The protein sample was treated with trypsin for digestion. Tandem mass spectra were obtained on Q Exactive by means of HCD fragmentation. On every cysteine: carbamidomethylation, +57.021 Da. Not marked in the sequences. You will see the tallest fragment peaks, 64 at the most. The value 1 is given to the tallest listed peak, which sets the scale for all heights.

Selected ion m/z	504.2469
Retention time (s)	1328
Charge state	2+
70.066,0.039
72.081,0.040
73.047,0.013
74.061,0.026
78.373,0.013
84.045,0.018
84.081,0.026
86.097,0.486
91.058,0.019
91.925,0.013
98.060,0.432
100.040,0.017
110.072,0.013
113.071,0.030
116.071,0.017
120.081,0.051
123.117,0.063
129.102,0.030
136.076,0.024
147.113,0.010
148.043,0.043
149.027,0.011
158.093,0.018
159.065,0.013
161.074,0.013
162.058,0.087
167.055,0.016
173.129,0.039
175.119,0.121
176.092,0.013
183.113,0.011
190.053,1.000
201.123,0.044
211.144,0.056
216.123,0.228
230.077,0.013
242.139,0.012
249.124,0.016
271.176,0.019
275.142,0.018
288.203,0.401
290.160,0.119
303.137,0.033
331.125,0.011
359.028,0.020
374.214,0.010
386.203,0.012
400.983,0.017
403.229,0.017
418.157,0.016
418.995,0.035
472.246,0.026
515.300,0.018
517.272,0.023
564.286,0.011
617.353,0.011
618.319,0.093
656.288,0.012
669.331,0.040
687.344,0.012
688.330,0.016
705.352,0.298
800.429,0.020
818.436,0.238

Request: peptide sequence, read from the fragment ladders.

Precursor (2+) at m/z 504.2469: neutral mass 1006.479 Da.

Series: y; read from: C-terminus; start: water plus a proton (19.018):
y1 175.119: +156.101 = R
y2 288.203: +113.084 = L/I
y3 403.229: +115.026 = D
y4 517.272: +114.043 = N
y5 618.319: +101.047 = T
y6 705.352: +87.033 = S
y7 818.436: +113.084 = L/I
Final y -> MH+: 189.05 = M(+15.99) with the terminal +42.01

b series, read from the N-terminus, beginning at a proton (1.007):
b1 190.053: +189.046 = M(+15.99) with the terminal +42.01
b2 303.137: +113.084 = L/I

The peptide in the match is (+42.01)-M(+15.99)ISTNDLR, at 1006.475 Da by calculation. Telling L from I takes more than these masses.

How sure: almost certain, 99%
Peaks accounted for: {"190.053": "b1", "86.097": "L/I immonium", "288.203": "y2", "705.352": "y6", "818.436": "y7", "175.119": "y1", "618.319": "y5", "162.058": "a1", "201.123": "int. IS", "173.129": "int. IS-28", "303.137": "b2", "472.246": "parent-64^2+", "74.061": "T immonium", "517.272": "y4", "800.429": "y7-18", "271.176": "y2-17", "158.093": "y1-17", "275.142": "a2", "403.229": "y3", "418.157": "int. STND", "688.330": "y6-17", "230.077": "int. ND", "656.288": "b6-64", "386.203": "y3-17", "687.344": "y6-18", "331.125": "int. TND", "183.113": "int. IS-18"}